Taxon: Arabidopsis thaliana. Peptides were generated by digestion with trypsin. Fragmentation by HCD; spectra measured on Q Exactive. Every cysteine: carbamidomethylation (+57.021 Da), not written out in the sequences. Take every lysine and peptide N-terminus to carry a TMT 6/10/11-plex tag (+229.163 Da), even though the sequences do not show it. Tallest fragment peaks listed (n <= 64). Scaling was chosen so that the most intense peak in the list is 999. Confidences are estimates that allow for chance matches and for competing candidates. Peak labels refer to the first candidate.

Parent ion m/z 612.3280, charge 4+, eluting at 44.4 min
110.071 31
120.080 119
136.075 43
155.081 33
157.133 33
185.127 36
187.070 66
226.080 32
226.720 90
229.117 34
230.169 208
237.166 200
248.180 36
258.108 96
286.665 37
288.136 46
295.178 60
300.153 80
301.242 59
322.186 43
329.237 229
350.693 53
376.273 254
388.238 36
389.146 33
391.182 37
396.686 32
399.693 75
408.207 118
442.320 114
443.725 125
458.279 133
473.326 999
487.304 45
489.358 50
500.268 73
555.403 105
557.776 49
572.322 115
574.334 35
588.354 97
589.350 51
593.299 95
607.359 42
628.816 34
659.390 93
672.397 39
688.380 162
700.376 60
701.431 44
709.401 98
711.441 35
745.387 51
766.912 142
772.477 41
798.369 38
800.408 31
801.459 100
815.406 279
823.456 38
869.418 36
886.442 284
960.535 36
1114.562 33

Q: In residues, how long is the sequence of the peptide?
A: 19 residues.

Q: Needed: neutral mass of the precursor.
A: 2445.283 Da, where the mass equals 4 times (m/z − 1.00728).

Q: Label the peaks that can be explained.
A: 157.13 internal AI-CO | 185.13 internal AI | 187.07 internal DA | 229.12 internal ID | 230.17 intact tag | 237.17 y2²⁺ | 258.11 internal DAA | 288.14 internal MVG | 300.15 internal DAI | 301.24 a1 | 329.24 b1 | 376.27 y1 | 389.15 internal DAAM | 458.28 b2 | 473.33 y2 | 572.32 b3 | 588.35 y3 | 589.35 y3 M+1 | 659.39 y4 | 700.38 b4 | 772.48 y5 | 815.41 b5 | 869.42 b6-NH3 | 886.44 b6 | 960.54 y7 | 1114.56 b8

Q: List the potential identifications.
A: {"VENQDAIDAAMVGMLADPK": "90%"}

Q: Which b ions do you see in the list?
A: b1, b2, b3, b4, b5, b6 and b8.